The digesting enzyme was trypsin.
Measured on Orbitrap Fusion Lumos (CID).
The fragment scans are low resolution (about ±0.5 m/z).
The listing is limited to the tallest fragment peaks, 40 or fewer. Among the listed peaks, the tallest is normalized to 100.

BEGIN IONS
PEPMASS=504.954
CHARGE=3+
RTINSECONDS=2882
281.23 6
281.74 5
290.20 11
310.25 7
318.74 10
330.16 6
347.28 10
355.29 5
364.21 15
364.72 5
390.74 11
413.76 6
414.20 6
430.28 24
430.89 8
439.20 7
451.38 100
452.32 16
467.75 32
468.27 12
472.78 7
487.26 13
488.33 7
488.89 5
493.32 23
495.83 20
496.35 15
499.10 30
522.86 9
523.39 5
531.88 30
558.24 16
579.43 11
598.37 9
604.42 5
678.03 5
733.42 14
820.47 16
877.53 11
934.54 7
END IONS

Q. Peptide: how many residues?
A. The peptide is 9 residues long.

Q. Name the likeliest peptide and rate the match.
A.
1) [+304.2071]-VAEESGGQK[+304.2071], high, 99%

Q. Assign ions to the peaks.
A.
290.20: y2++
318.74: y3++
347.28: y4++
390.74: y5++
430.28: b6-H2O++
439.20: b6++
451.38: y1
452.32: y1 iso1
467.75: b7++
499.10: prec-H2O+++
522.86: b8-H2O++
531.88: b8++
579.43: y2
604.42: b3
733.42: b4
820.47: b5
877.53: b6
934.54: b7